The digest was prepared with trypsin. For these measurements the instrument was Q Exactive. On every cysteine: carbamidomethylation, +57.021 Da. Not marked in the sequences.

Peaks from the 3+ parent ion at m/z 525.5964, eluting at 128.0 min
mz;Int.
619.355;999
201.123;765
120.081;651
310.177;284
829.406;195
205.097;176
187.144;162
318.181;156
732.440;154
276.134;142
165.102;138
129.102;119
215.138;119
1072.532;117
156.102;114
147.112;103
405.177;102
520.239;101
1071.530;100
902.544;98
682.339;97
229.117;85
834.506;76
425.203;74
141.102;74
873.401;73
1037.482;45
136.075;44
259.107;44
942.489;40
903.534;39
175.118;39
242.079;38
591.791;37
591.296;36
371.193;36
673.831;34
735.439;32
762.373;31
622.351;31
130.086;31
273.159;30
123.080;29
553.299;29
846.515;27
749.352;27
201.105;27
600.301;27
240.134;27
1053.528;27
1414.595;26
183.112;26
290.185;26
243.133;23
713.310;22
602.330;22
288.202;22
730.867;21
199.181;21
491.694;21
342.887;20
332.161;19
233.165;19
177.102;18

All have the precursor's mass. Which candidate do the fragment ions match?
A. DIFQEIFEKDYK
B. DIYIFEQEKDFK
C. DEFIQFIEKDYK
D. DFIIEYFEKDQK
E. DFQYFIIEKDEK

(A)
In terms of matched b and y ions, the counts are 11 for A, 3 for B, 6 for C, 2 for D and 1 for E.

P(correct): 99%
Explained peaks: {"imm. F": 120.081, "y1-H2O": 129.102, "y1-NH3": 130.086, "imm. Y": 136.075, "y1": 147.112, "a2": 201.123, "internal EI-CO": 215.138, "b2": 229.117, "internal EI": 243.133, "internal FQ": 276.134, "y2": 310.177, "internal QEI": 371.193, "internal FQE": 405.177, "y3": 425.203, "internal FEKD": 520.239, "y4": 553.299, "y9-H2O^2": 591.296, "y9-NH3^2": 591.791, "y9^2": 600.301, "y10^2": 673.831, "y5": 682.339, "y6": 829.406, "y7": 942.489, "y8-H2O": 1053.528, "y8": 1071.530, "y8+i": 1072.532}